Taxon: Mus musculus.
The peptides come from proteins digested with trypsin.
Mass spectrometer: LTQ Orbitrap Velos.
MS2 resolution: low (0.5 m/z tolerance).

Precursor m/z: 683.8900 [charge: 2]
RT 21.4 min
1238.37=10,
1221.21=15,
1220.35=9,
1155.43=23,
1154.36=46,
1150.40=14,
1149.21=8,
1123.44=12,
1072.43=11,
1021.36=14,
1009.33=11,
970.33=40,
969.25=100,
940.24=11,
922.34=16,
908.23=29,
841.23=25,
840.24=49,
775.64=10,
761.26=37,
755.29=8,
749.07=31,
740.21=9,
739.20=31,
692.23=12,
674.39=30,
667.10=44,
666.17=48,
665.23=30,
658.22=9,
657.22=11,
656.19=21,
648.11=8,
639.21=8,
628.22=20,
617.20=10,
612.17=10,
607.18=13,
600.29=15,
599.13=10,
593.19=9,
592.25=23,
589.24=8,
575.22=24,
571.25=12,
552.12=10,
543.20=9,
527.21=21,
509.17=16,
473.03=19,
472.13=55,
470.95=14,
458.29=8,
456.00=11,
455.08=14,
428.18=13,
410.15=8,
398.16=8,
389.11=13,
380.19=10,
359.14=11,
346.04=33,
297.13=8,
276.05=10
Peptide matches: {"LVGKETFFVGAAK": "very strong"}
Formula: C65H103N15O17
Share of listed intensity explained: 44%
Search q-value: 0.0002
From protein: Fas apoptotic inhibitory molecule 1 (Faim, Q9WUD8)
Residues: 48-60
Species: Mus musculus
Measured neutral mass: 1365.765 Da
Residues the ladder does not order: L1-V2, G3-K4, G10-A12
Peaks accounted for:
346.04: y4
380.19: b4-H2O
398.16: b4
428.18: y5-NH3
509.17: b5-H2O
527.21: b5
575.22: y6-NH3 or b11 2+
592.25: y6
593.19: y6 13C
628.22: b6
739.20: y7
740.21: y7 13C
840.24: y8
841.23: y8 13C
922.34: b8
969.25: y9
970.33: y9 13C
1021.36: b9
1154.36: y11
1155.43: y11 13C
1220.35: b12